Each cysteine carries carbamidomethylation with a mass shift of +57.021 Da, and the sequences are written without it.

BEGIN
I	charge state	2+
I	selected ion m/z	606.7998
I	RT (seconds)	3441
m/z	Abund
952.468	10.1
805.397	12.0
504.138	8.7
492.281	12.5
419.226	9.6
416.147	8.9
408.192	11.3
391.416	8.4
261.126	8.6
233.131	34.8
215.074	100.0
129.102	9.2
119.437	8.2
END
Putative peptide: M(+15.99)IFVTGEAGSGK 0.90
Chemical formula: C52H85N13O18S; Precursor error: -0.5 ppm; Protein: AAA+ ATPase domain-containing protein (NAMH_1262, B9L5L7); Order not fixed by the main ion series: M1-I2, V4-E7, A8-K12
Interpreted peaks: 129.102 = y1-H2O+ | 233.131 = a2+ | 261.126 = b2+ | 408.192 = b3+ | 419.226 = y5+ | 805.397 = y9+ | 952.468 = y10+

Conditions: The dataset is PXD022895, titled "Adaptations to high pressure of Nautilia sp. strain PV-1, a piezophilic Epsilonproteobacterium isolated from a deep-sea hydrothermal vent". The sample originates from Nautilia sp. PV-1. Sample conditions: strain: PV-1; material: cells; genome: NZ_CP026530. Digested with trypsin. Analysis was carried out on Q Exactive HF.